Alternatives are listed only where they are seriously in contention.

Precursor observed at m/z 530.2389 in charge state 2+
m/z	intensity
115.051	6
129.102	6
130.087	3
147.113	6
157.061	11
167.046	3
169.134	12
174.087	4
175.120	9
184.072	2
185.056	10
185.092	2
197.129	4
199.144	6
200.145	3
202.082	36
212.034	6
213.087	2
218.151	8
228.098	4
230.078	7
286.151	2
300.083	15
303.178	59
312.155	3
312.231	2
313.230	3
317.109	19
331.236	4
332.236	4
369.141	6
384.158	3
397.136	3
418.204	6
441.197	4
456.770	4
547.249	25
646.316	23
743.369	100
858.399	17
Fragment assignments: 169.134 -> int. PV-28 | 174.087 -> a2 | 175.120 -> y1 | 184.072 -> b2-18 | 185.056 -> b2-17 | 185.092 -> int. DP-28 | 197.129 -> int. PV | 202.082 -> b2 | 213.087 -> int. DP | 230.078 -> int. ND | 286.151 -> y2-17 | 300.083 -> b3-17 | 303.178 -> y2 | 312.155 -> int. DPV | 317.109 -> b3 | 397.136 -> b4-17 | 418.204 -> y3 | 441.197 -> int. DPVE | 547.249 -> y4 | 646.316 -> y5 | 743.369 -> y6 | 858.399 -> y7
Matches:
1. SNDPVEDQR (confidence 0.99)
Modified residues: none
Calculated monoisotopic mass: 1058.4629 Da
Share of listed intensity explained: 81%
Protein: Isochorismate synthase DhbC (dhbC, P45744)
Species: Bacillus subtilis

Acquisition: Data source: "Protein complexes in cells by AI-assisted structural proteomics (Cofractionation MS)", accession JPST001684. Source organism: Bacillus subtilis subsp. subtilis str. 168. Recorded for this sample: strain: 168. The digestion used trypsin. Recorded on Q Exactive.